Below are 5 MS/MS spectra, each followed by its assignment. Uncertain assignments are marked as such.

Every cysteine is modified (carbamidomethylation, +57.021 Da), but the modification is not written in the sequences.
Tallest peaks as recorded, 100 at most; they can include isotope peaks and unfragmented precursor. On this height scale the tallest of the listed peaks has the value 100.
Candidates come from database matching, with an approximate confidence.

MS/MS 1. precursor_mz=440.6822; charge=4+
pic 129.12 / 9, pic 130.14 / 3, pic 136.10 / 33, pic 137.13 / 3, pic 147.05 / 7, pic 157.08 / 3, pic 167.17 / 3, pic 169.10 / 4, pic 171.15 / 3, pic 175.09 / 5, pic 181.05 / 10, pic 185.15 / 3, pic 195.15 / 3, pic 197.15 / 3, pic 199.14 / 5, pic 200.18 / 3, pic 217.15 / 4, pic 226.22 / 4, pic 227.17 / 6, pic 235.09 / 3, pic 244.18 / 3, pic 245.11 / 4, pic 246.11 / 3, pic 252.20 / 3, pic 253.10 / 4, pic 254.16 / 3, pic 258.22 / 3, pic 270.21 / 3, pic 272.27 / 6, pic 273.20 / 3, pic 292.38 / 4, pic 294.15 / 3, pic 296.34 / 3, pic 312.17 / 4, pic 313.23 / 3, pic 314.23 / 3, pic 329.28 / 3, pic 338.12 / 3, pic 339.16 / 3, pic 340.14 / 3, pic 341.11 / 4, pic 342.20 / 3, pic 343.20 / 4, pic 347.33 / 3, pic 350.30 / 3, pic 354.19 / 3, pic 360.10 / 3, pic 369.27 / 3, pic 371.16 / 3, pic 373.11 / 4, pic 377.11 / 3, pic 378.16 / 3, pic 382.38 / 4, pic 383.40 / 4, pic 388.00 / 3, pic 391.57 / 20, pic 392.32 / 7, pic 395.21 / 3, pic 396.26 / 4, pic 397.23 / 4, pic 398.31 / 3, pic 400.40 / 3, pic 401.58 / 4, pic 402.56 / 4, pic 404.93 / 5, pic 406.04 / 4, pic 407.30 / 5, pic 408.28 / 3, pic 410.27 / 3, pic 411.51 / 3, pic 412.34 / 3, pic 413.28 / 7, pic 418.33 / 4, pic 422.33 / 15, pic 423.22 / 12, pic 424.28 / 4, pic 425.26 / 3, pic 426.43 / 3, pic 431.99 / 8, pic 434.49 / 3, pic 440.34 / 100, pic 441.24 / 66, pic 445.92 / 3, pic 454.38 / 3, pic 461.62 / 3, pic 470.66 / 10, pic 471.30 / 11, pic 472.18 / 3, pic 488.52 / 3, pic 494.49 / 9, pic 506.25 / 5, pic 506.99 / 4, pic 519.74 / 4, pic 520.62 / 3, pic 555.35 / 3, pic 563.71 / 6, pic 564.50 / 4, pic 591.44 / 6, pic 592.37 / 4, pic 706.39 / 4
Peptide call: YQDEDAPHDHS[+79.9663]LPR [secure, 99%]
Calculated monoisotopic mass: 1758.6999 Da; Error: -0.1 ppm; Matched intensity: 15%
Marked peaks:
  175.09 y1
  272.27 y2
  471.30 y7++
  555.35 y9++
  407.30 b3
  454.38 y4-H3PO4
  591.44 y5-H3PO4
  706.39 y6-H3PO4
  422.33 y7-H3PO4++
  136.10 imm(Y)

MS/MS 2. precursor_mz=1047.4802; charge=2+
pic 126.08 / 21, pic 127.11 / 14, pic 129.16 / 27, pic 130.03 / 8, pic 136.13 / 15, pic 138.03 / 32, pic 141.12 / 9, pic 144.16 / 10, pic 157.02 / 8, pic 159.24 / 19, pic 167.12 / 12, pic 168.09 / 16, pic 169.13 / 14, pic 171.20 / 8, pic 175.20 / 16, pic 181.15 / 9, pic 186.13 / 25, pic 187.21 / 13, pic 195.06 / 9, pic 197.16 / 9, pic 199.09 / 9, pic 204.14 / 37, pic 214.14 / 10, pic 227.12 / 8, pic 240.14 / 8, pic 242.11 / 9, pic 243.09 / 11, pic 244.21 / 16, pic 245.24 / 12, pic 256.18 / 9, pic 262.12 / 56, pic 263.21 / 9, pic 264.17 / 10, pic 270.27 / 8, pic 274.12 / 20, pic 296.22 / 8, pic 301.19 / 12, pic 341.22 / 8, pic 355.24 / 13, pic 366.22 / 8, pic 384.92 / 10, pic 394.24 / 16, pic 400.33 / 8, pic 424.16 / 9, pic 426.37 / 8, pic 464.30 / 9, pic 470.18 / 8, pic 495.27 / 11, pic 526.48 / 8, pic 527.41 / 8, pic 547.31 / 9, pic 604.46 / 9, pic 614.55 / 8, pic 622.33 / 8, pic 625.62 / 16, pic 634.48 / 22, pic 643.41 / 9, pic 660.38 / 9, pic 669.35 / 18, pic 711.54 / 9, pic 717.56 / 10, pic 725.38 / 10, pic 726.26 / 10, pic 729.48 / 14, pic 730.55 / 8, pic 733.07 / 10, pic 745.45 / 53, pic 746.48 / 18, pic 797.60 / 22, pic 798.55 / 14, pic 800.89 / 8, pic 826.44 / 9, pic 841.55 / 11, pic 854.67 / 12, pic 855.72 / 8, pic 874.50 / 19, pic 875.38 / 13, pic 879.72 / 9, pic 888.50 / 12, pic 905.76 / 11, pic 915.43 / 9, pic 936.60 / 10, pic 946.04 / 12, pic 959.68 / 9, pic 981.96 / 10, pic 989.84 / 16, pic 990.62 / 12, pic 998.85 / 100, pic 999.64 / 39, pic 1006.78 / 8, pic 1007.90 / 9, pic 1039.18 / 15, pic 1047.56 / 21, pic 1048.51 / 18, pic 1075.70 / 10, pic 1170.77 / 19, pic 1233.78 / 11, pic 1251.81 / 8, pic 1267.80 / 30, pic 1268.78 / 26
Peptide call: WTDGSLS[+79.9663]PPAKEPLASDSR [secure, 99%]
Calculated monoisotopic mass: 2092.9467 Da; Error: -0.4 ppm; Matched intensity: 31%
Marked peaks:
  175.20 y1
  262.12 y2
  464.30 y4
  745.45 y7
  874.50 y8
  1170.77 y11
  1267.80 y12
  634.48 y12++
  547.31 b5
  660.38 b6
  244.21 y2-H2O
  270.27 b2-H2O
  729.48 b7-H3PO4
  826.44 b8-H3PO4
  998.85 precursor-H3PO4++
  730.55 b7-H3PO4 13C
  746.48 y7 13C
  875.38 y8 13C
  1268.78 y12 13C

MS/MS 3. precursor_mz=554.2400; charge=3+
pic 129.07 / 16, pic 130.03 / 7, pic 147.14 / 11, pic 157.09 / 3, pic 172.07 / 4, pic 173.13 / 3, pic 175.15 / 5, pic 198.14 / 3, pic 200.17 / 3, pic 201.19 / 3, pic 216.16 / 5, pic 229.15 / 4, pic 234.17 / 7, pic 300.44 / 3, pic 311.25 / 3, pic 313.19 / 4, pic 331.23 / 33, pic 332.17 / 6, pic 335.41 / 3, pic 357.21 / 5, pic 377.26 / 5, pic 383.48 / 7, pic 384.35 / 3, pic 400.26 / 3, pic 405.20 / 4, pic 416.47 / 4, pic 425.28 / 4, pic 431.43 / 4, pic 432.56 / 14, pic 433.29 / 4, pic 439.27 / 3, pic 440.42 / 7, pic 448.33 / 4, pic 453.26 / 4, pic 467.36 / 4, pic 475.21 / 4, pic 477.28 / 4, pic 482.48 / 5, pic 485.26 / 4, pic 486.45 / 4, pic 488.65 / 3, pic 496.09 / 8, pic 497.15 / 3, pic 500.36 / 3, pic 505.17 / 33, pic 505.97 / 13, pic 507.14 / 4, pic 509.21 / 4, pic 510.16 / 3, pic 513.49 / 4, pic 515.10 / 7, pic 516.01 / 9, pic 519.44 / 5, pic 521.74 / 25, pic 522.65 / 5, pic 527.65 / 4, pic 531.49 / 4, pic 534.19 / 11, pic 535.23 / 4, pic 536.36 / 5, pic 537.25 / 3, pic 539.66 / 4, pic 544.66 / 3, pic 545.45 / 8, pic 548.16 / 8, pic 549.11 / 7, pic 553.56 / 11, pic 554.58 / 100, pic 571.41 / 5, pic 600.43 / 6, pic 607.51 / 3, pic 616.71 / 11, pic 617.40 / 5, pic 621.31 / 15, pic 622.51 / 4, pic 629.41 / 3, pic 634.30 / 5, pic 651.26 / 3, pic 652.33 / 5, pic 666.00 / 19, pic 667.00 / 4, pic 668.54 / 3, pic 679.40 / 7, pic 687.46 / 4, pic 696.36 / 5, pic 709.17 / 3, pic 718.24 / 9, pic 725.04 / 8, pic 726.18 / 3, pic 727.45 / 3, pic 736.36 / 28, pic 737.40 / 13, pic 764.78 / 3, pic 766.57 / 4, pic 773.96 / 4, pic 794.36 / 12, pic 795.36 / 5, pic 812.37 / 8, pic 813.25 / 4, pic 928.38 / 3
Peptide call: KSS[+79.9663]PSTGSLDSGNESK [uncertain, 60%]; else KSSPS[+79.9663]TGSLDSGNESK [outside chance, 20%]; else KS[+79.9663]SPSTGSLDSGNESK [outside chance, 15%]
Marked peaks, assuming the first:
  147.14 y1
  234.17 y2
  477.28 y4
  534.19 y5
  621.31 y6
  736.36 y7
  425.28 y8++
  216.16 b2
  812.37 b8
  129.07 y1-H2O
  198.14 b2-H2O
  651.26 b6-NH3
  794.36 b8-H2O
  718.24 y7-H2O or y15-H3PO4++
  521.74 precursor-H3PO4+++
  535.23 y5 13C
  737.40 y7 13C
  813.25 b8 13C

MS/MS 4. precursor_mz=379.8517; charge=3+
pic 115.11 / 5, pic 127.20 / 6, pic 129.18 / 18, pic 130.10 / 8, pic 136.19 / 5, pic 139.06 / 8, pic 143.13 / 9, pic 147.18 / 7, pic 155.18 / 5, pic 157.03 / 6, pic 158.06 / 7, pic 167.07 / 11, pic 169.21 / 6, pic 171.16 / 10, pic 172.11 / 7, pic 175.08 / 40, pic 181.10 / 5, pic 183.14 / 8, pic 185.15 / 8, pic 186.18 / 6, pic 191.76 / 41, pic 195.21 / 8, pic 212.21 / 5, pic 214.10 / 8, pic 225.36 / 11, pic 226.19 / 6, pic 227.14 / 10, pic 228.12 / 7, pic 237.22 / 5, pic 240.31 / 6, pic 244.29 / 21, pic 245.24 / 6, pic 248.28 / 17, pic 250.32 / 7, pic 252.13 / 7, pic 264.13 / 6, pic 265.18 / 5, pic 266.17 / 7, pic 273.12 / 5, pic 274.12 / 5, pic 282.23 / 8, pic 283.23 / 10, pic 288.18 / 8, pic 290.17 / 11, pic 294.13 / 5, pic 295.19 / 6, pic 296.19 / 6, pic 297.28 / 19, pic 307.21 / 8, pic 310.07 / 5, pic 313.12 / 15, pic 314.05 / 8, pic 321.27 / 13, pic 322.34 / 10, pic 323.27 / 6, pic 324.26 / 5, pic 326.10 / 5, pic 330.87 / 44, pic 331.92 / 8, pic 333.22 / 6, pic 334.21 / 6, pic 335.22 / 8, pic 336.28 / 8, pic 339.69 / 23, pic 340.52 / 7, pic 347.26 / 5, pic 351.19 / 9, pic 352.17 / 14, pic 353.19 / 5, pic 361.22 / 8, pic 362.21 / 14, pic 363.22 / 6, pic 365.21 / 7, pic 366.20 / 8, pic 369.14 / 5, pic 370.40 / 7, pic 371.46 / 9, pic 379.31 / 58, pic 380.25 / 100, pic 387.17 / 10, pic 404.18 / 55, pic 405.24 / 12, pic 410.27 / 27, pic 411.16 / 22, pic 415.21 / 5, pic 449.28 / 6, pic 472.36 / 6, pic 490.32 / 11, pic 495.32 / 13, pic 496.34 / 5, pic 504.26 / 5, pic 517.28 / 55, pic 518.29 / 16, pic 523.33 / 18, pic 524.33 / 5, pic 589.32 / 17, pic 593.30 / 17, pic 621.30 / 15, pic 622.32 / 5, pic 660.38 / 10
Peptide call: SRS[+79.9663]PLLNDR [probable, 90%]; else S[+79.9663]RSPLLNDR [outside chance, 10%]
Calculated monoisotopic mass: 1136.5339 Da; Error: -0.6 ppm; Matched intensity: 25%
Marked peaks, assuming the first:
  175.08 y1
  290.17 y2
  404.18 y3
  517.28 y4
  244.29 b2
  621.30 b5
  227.14 b2-NH3
  313.12 b3-H3PO4
  410.27 b4-H3PO4
  523.33 b5-H3PO4
  405.24 y3 13C
  518.29 y4 13C
  524.33 b5-H3PO4 13C
  622.32 b5 13C

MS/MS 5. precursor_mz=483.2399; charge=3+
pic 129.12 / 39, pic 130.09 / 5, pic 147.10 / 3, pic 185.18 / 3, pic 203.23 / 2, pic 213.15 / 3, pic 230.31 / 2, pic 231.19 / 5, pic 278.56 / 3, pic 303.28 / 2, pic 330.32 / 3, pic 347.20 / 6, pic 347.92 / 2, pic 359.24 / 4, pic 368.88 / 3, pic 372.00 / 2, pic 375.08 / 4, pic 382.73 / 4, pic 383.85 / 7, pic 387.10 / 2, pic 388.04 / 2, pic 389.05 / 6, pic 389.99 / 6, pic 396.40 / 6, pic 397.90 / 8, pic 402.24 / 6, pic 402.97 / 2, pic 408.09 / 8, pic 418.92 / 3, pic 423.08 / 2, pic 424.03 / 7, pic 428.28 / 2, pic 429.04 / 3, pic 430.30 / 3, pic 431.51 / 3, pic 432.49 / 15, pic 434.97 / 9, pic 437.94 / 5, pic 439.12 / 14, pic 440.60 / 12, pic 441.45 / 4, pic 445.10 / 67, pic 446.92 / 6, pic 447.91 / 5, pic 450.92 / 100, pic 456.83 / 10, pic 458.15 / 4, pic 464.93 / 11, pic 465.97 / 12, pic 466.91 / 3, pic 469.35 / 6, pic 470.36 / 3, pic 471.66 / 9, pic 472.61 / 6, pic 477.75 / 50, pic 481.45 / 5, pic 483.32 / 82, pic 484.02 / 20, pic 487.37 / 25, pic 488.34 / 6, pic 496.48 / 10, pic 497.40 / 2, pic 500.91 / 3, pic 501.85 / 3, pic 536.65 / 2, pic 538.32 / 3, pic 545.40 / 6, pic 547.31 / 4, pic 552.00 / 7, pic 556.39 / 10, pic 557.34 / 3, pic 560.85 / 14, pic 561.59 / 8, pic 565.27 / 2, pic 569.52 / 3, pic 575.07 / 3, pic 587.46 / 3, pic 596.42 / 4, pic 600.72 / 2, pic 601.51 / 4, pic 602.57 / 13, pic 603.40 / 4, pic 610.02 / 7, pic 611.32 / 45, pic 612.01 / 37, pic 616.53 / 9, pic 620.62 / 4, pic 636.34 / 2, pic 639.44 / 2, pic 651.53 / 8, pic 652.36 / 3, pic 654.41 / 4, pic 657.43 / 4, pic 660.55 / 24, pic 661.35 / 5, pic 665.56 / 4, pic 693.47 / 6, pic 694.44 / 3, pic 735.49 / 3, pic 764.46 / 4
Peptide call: KTEVQAHS[+79.9663]PSRK [secure, 99%]
Calculated monoisotopic mass: 1446.6980 Da; Error: -0.1 ppm; Matched intensity: 34%
Marked peaks:
  147.10 y1
  303.28 y2
  487.37 y4
  660.55 y11++
  440.60 y11+++
  359.24 b3
  657.43 b6
  129.12 y1-H2O
  556.39 y5-H3PO4
  560.85 y10-H3PO4++
  611.32 y11-H3PO4++
  432.49 b8-H3PO4++
  602.57 b11-H3PO4++
  651.53 b11++ or y11-H2O++
  450.92 precursor-H3PO4+++
  488.34 y4 13C
  557.34 y5-H3PO4 13C

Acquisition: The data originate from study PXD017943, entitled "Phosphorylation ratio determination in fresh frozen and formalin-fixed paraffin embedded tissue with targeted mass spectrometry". Sample origin: Homo sapiens. Source instrument: Orbitrap Fusion Lumos. Expect fragment mass errors of up to 0.5 m/z.